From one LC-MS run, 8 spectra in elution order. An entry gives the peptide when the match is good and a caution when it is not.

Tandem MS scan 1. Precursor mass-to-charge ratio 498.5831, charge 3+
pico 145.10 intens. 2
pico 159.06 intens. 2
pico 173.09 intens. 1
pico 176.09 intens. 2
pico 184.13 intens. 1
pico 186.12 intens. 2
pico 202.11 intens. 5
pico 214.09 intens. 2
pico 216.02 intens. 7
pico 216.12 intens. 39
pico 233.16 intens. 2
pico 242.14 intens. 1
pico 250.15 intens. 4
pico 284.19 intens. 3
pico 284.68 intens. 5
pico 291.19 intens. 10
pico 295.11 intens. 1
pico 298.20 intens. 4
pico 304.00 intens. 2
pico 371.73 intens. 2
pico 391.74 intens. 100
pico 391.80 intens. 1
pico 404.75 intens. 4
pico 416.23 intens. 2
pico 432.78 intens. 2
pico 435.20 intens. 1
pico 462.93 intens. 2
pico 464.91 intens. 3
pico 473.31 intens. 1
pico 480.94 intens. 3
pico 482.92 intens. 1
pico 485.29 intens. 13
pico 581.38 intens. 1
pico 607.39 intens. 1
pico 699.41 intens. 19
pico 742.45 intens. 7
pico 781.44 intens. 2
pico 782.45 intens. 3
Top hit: TAPTESDFLTHFK [low]
Matched peaks:
mz,ion
216.12,y3++
173.09,b2
145.10,a2

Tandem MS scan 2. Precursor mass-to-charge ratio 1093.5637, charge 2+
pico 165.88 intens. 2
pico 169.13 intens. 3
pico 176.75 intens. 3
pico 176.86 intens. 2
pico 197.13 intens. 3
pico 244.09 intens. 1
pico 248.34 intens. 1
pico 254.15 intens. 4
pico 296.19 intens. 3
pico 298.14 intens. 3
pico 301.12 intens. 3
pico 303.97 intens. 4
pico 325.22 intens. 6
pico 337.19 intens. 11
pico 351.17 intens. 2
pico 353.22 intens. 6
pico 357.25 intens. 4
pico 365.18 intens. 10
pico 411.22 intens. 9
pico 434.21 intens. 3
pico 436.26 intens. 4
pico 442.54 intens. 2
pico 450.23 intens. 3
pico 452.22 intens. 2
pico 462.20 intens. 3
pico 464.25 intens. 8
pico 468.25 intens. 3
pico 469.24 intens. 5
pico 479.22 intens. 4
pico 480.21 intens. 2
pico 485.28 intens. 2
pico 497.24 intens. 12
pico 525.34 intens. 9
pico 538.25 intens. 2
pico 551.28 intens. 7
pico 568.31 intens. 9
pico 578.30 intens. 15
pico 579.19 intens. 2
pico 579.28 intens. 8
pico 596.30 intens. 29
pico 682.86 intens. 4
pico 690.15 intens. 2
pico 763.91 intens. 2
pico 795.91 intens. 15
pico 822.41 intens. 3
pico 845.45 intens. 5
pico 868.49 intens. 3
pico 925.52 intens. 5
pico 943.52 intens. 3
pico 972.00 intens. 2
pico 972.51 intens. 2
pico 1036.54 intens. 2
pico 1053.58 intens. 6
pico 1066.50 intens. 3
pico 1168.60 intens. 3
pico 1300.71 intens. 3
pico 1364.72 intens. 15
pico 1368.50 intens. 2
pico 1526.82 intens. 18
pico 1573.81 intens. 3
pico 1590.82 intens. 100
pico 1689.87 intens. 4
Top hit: DQGPVVPEPVDQGPM[+15.9949]VPAPIK [very high]
Intensity explained: 75%
Matched peaks:
mz,ion
357.25,y3
525.34,y5
868.49,y8
925.52,y9
1053.58,y10
1168.60,y11
1364.72,y13
682.86,y13++
1590.82,y15
795.91,y15++
1689.87,y16
845.45,y16++
943.52,y18++
244.09,b2
301.12,b3
497.24,b5
596.30,b6
822.41,b8
1036.54,y10-NH3
1526.82,y15-CH4SO
1573.81,y15-NH3
763.91,y15-CH4SO++
479.22,b5-H2O
480.21,b5-NH3
578.30,b6-H2O
579.28,b6-NH3
469.24,a5
568.31,a6
169.13,int(PV-CO)
197.13,int(PV)
254.15,int(GPV)
296.19,int(PVV)
353.22,int(GPVV)
538.25,int(PEPVD)

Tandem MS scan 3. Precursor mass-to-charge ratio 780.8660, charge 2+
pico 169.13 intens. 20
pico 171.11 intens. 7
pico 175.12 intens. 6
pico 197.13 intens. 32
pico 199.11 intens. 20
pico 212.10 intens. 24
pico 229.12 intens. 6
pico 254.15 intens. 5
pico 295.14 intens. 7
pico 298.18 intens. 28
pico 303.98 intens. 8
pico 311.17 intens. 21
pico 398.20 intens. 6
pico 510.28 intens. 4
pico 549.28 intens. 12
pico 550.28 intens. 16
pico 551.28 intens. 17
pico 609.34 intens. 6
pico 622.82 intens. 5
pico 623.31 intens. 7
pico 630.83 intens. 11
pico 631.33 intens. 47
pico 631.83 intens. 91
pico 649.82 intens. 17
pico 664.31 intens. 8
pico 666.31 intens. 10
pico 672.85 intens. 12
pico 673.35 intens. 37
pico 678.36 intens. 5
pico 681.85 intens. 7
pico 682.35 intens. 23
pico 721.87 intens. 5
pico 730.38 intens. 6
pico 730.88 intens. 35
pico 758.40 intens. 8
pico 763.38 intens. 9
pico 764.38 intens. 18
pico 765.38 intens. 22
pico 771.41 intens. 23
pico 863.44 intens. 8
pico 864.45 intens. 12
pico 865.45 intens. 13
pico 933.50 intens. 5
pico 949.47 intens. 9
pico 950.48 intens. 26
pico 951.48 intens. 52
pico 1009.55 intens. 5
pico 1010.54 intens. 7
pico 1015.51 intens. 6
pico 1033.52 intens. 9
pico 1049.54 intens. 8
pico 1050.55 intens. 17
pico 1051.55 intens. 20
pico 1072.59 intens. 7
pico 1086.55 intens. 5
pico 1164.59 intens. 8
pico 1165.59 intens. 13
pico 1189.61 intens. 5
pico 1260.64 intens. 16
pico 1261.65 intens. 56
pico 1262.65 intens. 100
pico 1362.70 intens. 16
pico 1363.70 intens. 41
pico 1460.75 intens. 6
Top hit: FDPDATQFIEYSK [high]
Intensity explained: 3%
Matched peaks:
mz,ion
1015.51,y8
1086.55,y9
649.82,y11++

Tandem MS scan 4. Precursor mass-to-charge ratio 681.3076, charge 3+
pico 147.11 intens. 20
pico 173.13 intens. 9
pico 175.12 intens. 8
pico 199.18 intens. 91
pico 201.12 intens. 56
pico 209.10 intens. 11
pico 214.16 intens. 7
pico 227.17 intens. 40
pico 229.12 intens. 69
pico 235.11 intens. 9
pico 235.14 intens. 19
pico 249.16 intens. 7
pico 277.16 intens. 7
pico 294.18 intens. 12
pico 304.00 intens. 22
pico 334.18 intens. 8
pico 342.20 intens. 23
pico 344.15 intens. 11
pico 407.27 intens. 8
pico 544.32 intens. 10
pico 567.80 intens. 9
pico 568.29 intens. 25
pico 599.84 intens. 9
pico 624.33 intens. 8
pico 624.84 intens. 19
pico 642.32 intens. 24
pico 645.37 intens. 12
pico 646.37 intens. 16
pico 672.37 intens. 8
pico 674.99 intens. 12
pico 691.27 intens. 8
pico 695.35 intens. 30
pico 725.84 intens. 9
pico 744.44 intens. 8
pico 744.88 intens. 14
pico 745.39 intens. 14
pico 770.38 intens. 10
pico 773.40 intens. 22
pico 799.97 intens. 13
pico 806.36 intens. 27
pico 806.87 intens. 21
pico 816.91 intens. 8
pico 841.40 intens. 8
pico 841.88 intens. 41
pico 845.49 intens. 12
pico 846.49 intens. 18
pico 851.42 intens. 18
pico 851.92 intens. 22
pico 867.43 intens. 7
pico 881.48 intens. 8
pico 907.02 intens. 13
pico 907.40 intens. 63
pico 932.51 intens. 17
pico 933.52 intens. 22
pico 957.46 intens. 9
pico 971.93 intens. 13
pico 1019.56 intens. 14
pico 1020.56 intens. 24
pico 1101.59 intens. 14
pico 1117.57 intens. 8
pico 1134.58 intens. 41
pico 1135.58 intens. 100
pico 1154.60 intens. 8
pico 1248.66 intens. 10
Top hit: VEMASGEERAEALEMMMK [high]
Intensity explained: 23%
Matched peaks:
mz,ion
147.11,y1
806.36,y14++
841.88,y15++
907.40,y16++
971.93,y17++
229.12,b2
201.12,a2

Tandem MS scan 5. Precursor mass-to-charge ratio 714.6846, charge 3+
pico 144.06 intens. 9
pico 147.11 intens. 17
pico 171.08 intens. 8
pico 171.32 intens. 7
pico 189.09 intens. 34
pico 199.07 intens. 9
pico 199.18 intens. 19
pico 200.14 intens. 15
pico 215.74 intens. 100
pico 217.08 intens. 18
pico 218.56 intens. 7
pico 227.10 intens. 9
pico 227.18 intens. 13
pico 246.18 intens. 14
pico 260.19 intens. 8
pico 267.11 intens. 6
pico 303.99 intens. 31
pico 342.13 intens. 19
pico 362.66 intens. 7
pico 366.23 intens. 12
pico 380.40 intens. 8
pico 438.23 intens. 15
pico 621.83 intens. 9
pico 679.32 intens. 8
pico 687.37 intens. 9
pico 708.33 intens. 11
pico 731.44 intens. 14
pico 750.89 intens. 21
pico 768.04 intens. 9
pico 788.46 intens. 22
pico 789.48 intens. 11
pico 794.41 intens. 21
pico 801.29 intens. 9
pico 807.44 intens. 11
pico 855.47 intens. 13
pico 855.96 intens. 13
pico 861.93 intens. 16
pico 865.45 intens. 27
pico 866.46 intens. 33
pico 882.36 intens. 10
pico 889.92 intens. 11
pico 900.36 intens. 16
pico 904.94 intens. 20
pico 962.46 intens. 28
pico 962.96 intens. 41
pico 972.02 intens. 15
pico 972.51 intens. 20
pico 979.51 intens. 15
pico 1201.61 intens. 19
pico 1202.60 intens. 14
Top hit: EEFEHEVPEDLGPLQFVK [high]
Intensity explained: 15%
Matched peaks:
mz,ion
147.11,y1
246.18,y2
731.44,y6
366.23,y6++
788.46,y7
621.83,y11++
801.29,b6
900.36,b7
882.36,b7-H2O

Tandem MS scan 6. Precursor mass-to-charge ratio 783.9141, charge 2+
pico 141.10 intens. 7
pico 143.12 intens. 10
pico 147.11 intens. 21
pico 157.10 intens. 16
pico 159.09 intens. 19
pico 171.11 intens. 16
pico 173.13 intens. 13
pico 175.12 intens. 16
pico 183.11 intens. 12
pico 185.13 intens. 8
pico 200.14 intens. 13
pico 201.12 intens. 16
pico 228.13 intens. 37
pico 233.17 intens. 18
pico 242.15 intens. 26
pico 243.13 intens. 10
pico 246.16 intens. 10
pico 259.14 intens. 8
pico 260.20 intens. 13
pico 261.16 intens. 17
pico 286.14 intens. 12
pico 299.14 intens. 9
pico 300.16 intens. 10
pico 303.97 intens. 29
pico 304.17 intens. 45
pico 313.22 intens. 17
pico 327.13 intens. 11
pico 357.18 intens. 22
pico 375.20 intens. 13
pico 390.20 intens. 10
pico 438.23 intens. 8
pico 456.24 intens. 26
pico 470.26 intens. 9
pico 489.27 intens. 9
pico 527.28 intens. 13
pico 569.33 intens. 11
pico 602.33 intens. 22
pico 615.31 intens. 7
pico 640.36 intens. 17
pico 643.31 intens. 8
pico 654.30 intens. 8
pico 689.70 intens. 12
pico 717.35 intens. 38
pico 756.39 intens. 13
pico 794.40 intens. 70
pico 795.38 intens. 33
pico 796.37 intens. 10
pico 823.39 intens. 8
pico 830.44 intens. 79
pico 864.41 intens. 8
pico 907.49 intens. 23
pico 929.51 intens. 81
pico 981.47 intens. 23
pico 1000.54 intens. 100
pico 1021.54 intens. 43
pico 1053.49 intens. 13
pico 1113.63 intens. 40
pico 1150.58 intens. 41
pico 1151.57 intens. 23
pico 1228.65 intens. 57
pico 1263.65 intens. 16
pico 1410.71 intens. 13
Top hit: GVFLENLGNTDFIK [very high]
Intensity explained: 33%
Matched peaks:
mz,ion
147.11,y1
260.20,y2
794.40,y7
907.49,y8
1021.54,y9
1150.58,y10
1263.65,y11
1410.71,y12
157.10,b2
304.17,b3
830.44,b8
643.31,b6-NH3
756.39,b7-NH3
357.18,int(LEN)
390.20,int(FLE)
470.26,int(LENL)
489.27,int(VFLE)

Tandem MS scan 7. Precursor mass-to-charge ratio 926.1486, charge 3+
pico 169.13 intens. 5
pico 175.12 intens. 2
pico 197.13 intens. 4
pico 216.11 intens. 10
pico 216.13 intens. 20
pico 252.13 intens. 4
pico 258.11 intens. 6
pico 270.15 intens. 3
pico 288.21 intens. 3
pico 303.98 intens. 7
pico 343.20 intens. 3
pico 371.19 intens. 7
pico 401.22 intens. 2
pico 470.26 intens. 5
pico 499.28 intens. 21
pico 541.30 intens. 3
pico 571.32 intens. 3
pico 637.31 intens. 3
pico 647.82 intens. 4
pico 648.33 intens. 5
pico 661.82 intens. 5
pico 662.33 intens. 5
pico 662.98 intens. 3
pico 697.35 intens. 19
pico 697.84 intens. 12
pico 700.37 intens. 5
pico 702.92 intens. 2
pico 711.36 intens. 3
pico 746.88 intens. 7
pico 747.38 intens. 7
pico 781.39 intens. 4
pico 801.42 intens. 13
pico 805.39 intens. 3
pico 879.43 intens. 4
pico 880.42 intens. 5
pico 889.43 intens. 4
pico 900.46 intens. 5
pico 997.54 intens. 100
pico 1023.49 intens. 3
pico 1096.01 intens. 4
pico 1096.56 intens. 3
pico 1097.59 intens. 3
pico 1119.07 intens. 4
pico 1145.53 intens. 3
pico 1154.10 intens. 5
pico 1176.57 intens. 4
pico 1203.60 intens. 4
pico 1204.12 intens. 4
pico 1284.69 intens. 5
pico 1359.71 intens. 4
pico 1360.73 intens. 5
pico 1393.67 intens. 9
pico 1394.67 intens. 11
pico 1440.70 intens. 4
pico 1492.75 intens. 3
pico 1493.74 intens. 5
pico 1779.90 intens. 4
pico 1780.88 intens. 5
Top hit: GAEIVADTFRDFAVSTVPVTSTSHLR [high]
Intensity explained: 65%
Matched peaks:
mz,ion
175.12,y1
288.21,y2
700.37,y6
801.42,y7
401.22,y7++
997.54,y9
499.28,y9++
1284.69,y12
1154.10,y21++
1203.60,y22++
258.11,b3
371.19,b4
470.26,b5
541.30,b6
661.82,b12++
1393.67,b13
697.35,b13++
1492.75,b14
746.88,b14++
1779.90,b17
781.39,b15-H2O++
343.20,a4
169.13,int(VP-CO)
197.13,int(VP)
662.33,b12++ iso1
747.38,b14++ iso1
1394.67,b13 iso1
1493.74,b14 iso1

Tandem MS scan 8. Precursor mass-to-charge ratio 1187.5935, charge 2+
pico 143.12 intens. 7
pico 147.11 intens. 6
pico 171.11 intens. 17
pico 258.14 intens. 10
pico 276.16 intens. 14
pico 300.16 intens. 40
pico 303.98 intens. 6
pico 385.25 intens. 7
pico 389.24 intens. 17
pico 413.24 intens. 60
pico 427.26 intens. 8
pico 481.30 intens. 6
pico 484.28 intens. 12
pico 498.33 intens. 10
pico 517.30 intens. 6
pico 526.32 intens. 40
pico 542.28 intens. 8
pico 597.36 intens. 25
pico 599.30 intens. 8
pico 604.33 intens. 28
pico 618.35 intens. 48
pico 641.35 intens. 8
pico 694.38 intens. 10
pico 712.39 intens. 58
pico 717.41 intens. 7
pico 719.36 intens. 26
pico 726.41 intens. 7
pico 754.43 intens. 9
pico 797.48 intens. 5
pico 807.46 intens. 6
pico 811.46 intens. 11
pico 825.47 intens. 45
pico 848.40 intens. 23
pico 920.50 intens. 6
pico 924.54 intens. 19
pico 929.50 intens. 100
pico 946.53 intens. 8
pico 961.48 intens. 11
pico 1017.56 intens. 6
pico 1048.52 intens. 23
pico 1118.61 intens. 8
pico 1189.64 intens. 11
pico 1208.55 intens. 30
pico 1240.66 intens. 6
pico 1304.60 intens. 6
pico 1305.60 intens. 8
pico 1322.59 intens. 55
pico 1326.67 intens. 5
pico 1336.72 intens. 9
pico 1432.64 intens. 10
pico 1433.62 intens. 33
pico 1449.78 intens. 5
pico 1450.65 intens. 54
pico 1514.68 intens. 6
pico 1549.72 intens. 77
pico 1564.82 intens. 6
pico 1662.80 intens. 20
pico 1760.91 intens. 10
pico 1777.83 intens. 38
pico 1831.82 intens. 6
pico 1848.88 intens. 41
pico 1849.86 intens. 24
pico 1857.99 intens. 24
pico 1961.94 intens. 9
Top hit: AVELLADIVQNC[+57.0215]SLEDSQIEK [very high]
Intensity explained: 69%
Matched peaks:
mz,ion
147.11,y1
276.16,y2
389.24,y3
517.30,y4
604.33,y5
719.36,y6
848.40,y7
961.48,y8
1048.52,y9
1208.55,y10
1322.59,y11
1450.65,y12
1549.72,y13
1662.80,y14
1777.83,y15
1848.88,y16
1961.94,y17
171.11,b2
300.16,b3
413.24,b4
526.32,b5
597.36,b6
712.39,b7
825.47,b8
924.54,b9
1326.67,b12
258.14,y2-H2O
1432.64,y12-H2O
1433.62,y12-NH3
694.38,b7-H2O
807.46,b8-H2O
143.12,a2
797.48,a8
427.26,int(ELLA)

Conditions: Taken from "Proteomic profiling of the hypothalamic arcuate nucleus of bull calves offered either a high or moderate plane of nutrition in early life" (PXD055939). This one is from Bos taurus. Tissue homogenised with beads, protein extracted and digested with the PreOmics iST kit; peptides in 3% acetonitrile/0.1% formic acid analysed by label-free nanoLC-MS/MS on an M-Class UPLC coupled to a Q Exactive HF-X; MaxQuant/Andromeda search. Recorded for this sample: material: hypothalamic arcuate nucleus. Protease for the digest: trypsin. Peptides were fragmented with HCD.